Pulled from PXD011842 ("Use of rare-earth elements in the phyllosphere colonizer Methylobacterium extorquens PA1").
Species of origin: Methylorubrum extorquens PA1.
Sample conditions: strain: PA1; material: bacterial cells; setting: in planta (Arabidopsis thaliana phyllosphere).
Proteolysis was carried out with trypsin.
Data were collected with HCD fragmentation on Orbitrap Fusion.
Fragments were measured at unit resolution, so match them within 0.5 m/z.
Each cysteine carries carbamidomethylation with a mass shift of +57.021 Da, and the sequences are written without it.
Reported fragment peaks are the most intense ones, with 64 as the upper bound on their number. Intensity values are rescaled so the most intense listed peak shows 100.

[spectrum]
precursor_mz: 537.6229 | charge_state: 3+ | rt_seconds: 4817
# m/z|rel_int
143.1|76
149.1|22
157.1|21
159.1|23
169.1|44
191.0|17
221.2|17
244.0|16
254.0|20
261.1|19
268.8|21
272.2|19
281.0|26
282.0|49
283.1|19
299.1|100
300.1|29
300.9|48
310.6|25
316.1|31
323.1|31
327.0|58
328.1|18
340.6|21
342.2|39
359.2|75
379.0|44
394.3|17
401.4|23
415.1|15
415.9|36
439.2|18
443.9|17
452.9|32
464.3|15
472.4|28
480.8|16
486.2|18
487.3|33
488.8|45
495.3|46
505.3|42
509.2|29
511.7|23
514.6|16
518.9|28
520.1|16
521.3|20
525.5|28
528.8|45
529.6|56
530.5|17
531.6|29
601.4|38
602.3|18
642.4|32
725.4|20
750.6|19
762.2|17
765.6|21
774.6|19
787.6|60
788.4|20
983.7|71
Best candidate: AVDASALPVWELPSR (prob. 99%)
Mods: none; Elemental formula: C73H115N19O22; Calculated monoisotopic mass: 1609.8464 Da; Precursor mass error: +0.3 ppm; Intensity explained: 23%; Order not fixed by the main ion series: A1-L7, P13-R15
Labelled peaks:
  143.1 a2
  159.1 immonium W
  359.2 y3
  394.3 y6 2+
  443.9 y7 2+
  472.4 y4
  601.4 y5
  602.3 y5 13C
  725.4 b8
  787.6 y6
  788.4 y6 13C
  983.7 y8